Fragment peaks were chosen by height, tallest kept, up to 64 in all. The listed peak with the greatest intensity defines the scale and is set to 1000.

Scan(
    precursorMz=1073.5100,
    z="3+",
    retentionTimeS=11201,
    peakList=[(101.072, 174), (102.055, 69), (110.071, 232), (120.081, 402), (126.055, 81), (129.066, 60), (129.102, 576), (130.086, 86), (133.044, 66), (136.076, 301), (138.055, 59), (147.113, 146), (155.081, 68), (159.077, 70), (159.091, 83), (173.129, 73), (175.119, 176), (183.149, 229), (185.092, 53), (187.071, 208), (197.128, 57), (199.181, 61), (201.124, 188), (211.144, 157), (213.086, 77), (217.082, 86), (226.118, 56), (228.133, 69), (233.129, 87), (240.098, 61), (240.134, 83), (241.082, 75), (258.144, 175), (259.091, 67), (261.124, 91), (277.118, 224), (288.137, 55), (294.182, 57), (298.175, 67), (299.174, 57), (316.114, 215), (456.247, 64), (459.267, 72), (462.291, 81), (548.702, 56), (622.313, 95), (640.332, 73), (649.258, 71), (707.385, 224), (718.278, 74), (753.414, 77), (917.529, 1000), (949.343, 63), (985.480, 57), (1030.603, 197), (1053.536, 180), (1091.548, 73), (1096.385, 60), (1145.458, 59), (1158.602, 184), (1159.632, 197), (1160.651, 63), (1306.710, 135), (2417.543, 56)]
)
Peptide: SEEKDEC[+57.0215]AM[+15.9949]ISTSIGEEFELPISSATTIK
Probability correct: 0.90
Molecular formula: C135H220N32O54S2
Bond coverage: 11 of 28
From protein: Biorientation of chromosomes in cell division protein 1-like 1 (BOD1L1, Q8NFC6)
Protein's organism: Homo sapiens
Neutral mass: 3217.508 Da
Annotated peaks: immonium E 102.055; immonium F 120.081; y1-H2O 129.102; y1-NH3 130.086; immonium C(cam) 133.044; y1 147.113; b2 217.082; int(SIG-H2O) 240.134; int(SIG) 258.144; int(PIS) 298.175; int(GEE) 316.114; y9 2+ 459.267; y4 462.291; b9 2+ 548.702; y7 707.385; b6 718.278; y9 917.529; b8 949.343; y10 1030.603; y20-NH3 2+ 1053.536; b9 1096.385; y11 1159.632; y12 1306.710

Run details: Derived from Homo sapiens. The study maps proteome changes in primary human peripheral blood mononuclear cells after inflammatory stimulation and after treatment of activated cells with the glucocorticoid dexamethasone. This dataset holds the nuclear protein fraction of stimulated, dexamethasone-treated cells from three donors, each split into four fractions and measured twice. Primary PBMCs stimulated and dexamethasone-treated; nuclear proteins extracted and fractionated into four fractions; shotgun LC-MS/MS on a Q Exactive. Experimental condition: material: peripheral blood mononuclear cells; treatment: inflammatory stimulation plus dexamethasone; extract: nuclear proteins; method: Q Exactive LC-MS/MS. The protein sample was treated with trypsin for digestion. Fragmentation mode: HCD.